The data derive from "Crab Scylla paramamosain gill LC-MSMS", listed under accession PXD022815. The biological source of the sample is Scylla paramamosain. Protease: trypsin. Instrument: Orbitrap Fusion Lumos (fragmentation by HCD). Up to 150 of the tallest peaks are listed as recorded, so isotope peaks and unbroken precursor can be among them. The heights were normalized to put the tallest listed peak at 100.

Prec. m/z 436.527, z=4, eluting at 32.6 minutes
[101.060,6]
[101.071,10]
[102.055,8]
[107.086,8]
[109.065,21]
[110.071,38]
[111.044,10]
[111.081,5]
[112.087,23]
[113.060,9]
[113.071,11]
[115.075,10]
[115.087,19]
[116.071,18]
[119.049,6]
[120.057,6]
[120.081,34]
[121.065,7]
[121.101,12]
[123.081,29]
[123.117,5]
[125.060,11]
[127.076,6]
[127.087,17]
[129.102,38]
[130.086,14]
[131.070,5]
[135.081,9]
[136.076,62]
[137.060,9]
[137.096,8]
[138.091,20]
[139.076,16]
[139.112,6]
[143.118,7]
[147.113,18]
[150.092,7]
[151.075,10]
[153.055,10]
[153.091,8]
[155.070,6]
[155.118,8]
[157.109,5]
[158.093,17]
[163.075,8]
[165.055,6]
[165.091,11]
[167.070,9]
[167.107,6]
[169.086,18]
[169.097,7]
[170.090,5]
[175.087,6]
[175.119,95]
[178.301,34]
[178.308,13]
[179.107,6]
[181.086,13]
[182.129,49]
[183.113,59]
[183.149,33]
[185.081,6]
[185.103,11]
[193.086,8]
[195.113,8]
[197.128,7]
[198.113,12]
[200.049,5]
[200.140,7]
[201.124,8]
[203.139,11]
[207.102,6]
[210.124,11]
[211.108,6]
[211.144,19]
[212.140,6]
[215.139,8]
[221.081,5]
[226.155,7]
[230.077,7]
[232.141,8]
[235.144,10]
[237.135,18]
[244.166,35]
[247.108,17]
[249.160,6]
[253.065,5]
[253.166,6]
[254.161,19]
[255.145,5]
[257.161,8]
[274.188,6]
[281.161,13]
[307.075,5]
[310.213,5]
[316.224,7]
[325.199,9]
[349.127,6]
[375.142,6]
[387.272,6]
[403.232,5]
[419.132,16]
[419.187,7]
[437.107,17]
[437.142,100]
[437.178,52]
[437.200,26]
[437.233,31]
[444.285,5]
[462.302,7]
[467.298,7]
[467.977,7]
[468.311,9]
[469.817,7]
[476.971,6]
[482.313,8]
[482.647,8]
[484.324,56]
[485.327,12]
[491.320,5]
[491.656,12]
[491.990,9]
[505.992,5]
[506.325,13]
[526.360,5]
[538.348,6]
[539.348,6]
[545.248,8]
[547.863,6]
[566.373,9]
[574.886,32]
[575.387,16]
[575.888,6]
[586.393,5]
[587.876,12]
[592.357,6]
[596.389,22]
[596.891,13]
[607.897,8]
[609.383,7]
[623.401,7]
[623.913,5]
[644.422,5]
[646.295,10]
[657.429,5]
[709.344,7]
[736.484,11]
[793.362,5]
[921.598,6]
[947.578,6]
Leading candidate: no peptide assigned
Measured neutral mass: 1742.079 Da